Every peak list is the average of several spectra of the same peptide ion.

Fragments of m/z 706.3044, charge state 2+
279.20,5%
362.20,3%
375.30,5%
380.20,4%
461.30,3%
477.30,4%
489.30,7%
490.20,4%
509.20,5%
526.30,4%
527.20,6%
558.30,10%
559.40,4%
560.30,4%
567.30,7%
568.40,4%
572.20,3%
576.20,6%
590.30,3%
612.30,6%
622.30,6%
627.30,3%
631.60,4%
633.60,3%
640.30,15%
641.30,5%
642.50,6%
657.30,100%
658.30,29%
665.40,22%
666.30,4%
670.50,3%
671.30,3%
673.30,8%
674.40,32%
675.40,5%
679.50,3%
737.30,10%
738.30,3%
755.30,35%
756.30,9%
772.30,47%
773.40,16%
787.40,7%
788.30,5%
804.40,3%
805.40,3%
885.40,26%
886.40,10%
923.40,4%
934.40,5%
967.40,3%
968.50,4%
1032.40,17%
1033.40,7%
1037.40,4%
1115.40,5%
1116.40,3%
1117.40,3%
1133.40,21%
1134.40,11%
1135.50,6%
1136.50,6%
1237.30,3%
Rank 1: M[+15.9949]MTM[+15.9949]LDPANAER
Conf.: 0.55
Other candidates: MM[+15.9949]TM[+15.9949]LDPANAER (0.40)
The peaks do not settle the modification site.
Organism: Escherichia coli
Identified fragments for the leading candidate:
375.30  y3
489.30  y4
657.30  y6
772.30  y7
885.40  y8
1032.40  y9
1133.40  y10
279.20  b2
380.20  b3
527.20  b4
640.30  b5
755.30  b6
923.40  b8
1037.40  b9
1115.40  y10-H2O
558.30  y10-H2O++
362.20  b3-H2O
509.20  b4-H2O
622.30  b5-H2O
737.30  b6-H2O
612.30  a5
641.30  b5 13C
658.30  y6 13C
738.30  b6-H2O 13C
756.30  b6 13C
773.40  y7 13C
886.40  y8 13C
1033.40  y9 13C
1134.40  y10 13C

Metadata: Source organism: Escherichia coli. Peptides were fragmented with CID. Expect fragment mass errors of up to 0.5 m/z.